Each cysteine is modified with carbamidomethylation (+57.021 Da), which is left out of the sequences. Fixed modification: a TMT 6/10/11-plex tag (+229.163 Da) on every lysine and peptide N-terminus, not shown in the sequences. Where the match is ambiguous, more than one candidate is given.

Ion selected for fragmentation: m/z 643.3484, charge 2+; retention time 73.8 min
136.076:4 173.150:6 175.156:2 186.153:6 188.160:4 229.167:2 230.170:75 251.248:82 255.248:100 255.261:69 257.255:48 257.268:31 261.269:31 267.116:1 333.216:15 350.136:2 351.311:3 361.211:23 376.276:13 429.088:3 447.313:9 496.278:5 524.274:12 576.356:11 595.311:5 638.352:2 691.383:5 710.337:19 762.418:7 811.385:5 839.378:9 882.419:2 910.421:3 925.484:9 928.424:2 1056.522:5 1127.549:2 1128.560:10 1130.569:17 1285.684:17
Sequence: MYADEAK (99%)
Theoretical neutral mass: 1284.6790 Da; Matched intensity: 37%; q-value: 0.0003; From protein: Delta(3,5)-Delta(2,4)-dienoyl-CoA isomerase, mitochondrial (A0A3Q2EFD2); Observed mass: 1284.682 Da; Residues the ladder does not order: none
Marked peaks: {"136.076": "Imm-Y", "230.170": "whole tag", "333.216": "a1", "350.136": "int YAD", "361.211": "b1", "376.276": "y1", "447.313": "y2", "496.278": "a2", "524.274": "b2", "576.356": "y3", "595.311": "b3", "691.383": "y4", "710.337": "b4", "762.418": "y5", "811.385": "a5", "839.378": "b5", "882.419": "a6", "910.421": "b6", "925.484": "y6", "1285.684": "parent"}

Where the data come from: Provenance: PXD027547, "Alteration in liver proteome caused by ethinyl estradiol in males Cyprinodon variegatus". The sample material stems from Cyprinodon variegatus. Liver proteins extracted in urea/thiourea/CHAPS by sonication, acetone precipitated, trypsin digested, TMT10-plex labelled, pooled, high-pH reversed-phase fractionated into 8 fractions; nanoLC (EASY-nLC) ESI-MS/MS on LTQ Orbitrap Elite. The sample: run type: fraction series; material: liver; sex: male; TMT mix: 5 ethinyl estradiol 100 ng/L pools and 5 solvent control (DMSO) pools; time: 7 days exposure. The digestion used trypsin. Instrument used: LTQ Orbitrap Elite.